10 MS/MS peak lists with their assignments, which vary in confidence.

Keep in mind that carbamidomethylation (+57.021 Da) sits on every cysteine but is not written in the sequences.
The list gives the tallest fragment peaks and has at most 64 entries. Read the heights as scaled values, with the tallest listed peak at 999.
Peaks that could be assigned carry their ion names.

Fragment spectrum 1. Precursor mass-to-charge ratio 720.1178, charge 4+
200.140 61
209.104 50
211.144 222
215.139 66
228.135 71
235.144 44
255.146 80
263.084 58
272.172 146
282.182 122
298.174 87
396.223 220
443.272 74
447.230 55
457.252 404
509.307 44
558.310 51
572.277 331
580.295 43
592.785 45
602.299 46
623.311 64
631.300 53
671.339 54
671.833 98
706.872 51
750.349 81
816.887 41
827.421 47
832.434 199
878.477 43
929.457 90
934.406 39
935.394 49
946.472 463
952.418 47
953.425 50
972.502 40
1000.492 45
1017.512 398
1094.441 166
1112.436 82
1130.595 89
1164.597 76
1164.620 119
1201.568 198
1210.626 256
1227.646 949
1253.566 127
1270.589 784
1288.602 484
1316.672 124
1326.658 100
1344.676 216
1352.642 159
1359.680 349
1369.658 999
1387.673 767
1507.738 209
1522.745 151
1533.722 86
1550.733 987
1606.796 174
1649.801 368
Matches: no peptide assigned

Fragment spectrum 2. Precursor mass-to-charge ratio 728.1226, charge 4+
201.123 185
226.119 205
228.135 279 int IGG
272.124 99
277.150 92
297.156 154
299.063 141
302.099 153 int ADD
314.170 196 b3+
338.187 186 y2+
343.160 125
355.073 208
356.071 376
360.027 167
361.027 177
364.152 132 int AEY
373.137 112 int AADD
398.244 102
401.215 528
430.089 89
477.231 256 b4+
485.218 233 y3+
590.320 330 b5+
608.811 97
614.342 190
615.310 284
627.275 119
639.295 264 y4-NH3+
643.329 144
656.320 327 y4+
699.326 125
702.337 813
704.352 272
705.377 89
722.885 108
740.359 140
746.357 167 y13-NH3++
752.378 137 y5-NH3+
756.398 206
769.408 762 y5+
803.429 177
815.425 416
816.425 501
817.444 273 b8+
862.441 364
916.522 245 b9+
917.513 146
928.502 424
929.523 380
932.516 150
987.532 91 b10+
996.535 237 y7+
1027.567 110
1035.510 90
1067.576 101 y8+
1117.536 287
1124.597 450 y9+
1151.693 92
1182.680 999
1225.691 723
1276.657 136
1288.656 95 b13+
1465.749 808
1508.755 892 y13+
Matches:
#1 LAEYLIGGVAADDLPASEGANILK(+43.01)M(+15.99)YR	0.90
Stretches of unproven order: L1-E3, I6-G8, A11-D13, P15-E18, N21-I22, Y26-R27

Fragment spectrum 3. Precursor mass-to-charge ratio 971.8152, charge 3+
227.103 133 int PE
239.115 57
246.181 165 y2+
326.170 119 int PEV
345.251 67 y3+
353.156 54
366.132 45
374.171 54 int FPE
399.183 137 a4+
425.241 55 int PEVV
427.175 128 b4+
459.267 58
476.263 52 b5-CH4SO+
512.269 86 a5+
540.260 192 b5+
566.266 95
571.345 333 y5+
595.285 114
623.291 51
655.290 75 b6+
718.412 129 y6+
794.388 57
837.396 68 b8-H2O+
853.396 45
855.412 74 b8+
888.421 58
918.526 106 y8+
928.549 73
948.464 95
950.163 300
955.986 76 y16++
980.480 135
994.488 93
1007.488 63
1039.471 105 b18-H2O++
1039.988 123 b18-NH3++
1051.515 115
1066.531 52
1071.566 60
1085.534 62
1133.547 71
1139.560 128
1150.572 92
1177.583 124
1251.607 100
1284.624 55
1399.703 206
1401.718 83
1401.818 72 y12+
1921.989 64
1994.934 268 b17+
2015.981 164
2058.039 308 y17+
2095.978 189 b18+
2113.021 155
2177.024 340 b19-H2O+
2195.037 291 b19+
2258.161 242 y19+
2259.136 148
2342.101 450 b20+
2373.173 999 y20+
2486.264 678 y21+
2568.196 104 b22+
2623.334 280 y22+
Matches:
#1 AAM(+15.99)HLDTVFSFCDRDLVTVFPEVVK isolated at M+1	0.98
Stretches of unproven order: A1-M3, T7-V8, S10-D13, R14-V17, P21-E22, V24-K25

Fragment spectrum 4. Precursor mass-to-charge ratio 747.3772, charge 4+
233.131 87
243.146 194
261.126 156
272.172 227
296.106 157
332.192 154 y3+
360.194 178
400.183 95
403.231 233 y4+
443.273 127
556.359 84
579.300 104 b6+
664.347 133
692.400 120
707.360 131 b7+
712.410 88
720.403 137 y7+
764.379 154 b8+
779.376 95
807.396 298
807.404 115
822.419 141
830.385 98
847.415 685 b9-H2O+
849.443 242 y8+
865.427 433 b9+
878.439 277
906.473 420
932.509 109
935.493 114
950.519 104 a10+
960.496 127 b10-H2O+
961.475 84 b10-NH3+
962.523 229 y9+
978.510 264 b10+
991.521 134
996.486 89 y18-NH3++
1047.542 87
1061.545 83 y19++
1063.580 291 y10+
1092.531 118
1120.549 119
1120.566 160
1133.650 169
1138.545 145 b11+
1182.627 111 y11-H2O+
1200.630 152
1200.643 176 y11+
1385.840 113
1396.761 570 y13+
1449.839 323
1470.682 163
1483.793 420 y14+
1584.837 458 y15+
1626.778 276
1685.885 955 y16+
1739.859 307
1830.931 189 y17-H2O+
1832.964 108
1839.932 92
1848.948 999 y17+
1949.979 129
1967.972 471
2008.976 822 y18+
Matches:
#1 AAGK(+43.01)HAQGTICYTTSPVHTIEAFVAQGK	0.90
Stretches of unproven order: A1-A6, P16-V17, A22-V24, Q26-K28

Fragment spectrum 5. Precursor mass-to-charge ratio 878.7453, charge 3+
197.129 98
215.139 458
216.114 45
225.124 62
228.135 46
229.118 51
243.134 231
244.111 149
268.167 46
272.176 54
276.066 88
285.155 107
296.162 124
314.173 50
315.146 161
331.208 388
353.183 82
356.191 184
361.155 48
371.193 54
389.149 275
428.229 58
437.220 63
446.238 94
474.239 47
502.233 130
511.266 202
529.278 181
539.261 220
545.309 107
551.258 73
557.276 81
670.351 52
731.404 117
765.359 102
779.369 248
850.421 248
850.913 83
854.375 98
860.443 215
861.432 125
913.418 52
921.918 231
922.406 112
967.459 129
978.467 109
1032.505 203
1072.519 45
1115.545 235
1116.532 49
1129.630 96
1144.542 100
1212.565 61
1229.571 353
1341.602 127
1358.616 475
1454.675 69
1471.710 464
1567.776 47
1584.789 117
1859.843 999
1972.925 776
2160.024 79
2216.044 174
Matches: unassigned

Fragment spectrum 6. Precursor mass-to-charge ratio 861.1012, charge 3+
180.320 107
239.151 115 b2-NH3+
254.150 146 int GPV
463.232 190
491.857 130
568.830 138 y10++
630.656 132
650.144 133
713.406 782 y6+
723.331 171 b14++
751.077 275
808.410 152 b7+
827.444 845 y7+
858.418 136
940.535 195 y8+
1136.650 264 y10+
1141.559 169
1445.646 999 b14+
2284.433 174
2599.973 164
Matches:
#1 VRPGPWDDSGASYGPVINPQAK(+43.01)AR	0.40
#2 anything else	0.60

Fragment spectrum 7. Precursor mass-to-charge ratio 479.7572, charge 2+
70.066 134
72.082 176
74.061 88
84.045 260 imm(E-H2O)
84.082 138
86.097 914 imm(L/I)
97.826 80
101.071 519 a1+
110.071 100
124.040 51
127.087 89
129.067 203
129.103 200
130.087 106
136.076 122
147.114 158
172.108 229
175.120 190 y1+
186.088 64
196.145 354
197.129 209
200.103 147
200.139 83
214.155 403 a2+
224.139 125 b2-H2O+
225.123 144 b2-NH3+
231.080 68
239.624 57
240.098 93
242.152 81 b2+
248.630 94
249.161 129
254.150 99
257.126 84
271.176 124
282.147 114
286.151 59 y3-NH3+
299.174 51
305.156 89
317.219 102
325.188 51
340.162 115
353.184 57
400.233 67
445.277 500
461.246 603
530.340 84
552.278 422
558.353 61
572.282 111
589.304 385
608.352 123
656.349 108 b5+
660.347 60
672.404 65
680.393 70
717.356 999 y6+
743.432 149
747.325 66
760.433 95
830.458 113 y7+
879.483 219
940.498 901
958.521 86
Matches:
#1 QLNEK(+43.01)GAR	0.75
#2 QLSAAANQR	0.10
#3 anything else	0.15
More than one peptide fits the precursor and some of the fragments.

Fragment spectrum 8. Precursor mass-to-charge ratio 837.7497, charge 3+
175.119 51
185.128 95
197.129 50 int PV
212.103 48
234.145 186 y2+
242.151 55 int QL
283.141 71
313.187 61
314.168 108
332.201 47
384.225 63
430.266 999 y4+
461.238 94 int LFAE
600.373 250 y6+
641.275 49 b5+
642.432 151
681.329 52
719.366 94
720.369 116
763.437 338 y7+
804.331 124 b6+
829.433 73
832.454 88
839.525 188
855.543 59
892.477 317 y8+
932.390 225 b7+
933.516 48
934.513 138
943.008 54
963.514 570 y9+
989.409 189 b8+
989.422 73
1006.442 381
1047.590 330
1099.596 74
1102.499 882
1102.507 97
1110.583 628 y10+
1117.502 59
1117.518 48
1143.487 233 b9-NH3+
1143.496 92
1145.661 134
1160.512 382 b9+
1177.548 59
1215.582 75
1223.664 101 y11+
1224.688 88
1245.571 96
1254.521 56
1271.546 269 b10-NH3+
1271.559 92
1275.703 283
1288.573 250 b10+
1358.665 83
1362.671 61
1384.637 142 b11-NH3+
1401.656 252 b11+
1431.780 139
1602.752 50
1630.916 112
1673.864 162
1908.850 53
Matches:
#1 M(+15.99)NLHEYQGK(+43.01)QLFAEYGLPVSK	0.90
Stretches of unproven order: M1-E5, G16-L17, P18-V19, S20-K21

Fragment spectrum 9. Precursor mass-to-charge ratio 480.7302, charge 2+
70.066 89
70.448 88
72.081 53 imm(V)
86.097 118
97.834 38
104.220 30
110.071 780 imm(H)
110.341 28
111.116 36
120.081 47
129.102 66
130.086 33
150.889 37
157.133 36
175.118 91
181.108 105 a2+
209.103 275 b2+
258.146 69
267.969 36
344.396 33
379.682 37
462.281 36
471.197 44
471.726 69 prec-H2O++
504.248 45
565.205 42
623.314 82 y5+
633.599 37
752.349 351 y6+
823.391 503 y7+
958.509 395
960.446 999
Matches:
#1 HAEEVYRG	0.60
#2 anything else	0.40

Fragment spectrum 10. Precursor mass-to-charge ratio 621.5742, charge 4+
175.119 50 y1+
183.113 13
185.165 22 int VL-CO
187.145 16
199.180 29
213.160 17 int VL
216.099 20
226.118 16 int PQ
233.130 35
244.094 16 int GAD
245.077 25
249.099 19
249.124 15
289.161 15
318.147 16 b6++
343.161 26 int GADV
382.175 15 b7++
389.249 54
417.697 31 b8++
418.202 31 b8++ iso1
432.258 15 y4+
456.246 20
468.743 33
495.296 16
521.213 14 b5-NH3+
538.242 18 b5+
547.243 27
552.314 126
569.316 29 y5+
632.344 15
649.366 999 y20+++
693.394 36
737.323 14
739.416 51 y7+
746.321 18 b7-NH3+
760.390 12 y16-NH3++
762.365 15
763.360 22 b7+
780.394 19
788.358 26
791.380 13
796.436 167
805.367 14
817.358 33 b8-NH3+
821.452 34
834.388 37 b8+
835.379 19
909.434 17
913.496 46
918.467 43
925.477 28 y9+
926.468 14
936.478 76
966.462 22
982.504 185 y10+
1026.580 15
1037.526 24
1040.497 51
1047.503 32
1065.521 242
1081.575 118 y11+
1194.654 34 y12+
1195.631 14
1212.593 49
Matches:
#1 DGHGK(+43.01)PQALGADVLVGADGIHSAVR	0.75
#2 (+43.01)-DGHGKPQALGADVLVGADGIHSAVR	0.15
Localization is not certain.

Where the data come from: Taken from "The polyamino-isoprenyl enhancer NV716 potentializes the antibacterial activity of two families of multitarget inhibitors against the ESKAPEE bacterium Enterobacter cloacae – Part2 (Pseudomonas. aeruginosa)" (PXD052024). Sampled organism(s): Pseudomonas aeruginosa BWHPSA046. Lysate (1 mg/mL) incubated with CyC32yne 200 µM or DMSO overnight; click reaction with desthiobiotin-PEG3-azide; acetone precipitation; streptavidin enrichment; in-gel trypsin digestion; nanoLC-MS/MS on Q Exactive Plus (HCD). enzyme=trypsin. The peptides were measured on Q Exactive Plus. Multiply charged fragments may be listed at their singly charged m/z, since the data were charge-deconvoluted.